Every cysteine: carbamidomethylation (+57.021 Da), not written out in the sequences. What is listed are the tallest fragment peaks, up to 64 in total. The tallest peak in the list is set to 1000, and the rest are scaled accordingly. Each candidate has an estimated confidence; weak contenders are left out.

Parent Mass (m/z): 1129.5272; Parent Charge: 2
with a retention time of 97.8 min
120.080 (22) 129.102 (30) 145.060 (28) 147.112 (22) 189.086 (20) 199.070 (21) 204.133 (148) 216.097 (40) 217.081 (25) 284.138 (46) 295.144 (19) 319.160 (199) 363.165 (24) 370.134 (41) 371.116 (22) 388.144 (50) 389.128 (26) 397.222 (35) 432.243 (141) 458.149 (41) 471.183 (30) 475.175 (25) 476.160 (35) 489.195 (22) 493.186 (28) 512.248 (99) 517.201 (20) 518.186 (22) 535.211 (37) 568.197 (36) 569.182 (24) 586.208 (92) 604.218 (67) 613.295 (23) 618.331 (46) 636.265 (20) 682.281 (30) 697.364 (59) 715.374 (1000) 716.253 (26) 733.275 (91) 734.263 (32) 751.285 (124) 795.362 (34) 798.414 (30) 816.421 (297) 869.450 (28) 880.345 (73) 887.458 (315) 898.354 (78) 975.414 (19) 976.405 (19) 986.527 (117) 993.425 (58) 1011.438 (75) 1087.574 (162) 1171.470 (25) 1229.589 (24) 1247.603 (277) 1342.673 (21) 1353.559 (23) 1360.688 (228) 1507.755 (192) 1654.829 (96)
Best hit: DTN(deam)GSQFFLCTVATPWLDGK
Certainty: probable
Chemical formula: C101H148N24O33S; Bonds covered: 16 of 19; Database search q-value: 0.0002; Order taken from the database: D1-T2, N3-G4, P15-W16
Identified fragments: y1 147.112, y2 204.133, y3 319.160, y4 432.243, y6 715.374, y7 816.421, y8 887.458, y9 986.527, y10 1087.574, y11 1247.603, y12 1360.688, y13 1507.755, y14 1654.829, b2 217.081, b4 389.128, b5 476.160, b6 604.218, b7 751.285, b8 898.354, b9 1011.438, b10 1171.470, y1-H2O 129.102, y6-H2O 697.364, y7-H2O 798.414, y8-H2O 869.450, y11-H2O 1229.589, y12-H2O 1342.673, b2-H2O 199.070, b4-H2O 371.116, b5-H2O 458.149, b6-H2O 586.208, b7-H2O 733.275, b7-NH3 734.263, b8-H2O 880.345, b9-H2O 993.425, a2 189.086, internal-GS 145.060, internal-SQ 216.097, internal-PW 284.138, internal-FF 295.144, internal-SQF 363.165, internal-N(deam)GSQ 388.144, internal-PWL 397.222, internal-PWLD 512.248, immonium F 120.080

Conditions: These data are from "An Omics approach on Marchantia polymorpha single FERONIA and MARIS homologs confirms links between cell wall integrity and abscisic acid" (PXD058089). The sample material stems from Marchantia polymorpha. Conditions of this sample: run type: fraction series; material: thallus with rhizoids; pooled conditions: Tak-1, Tak-2, Mpfer-1, Mpmri-1; extract: strong cation exchange fractionation; fraction: SCX fraction 5. Digestion was done with trypsin. The mass spectrometer used was Q Exactive Plus, with HCD as the fragmentation method.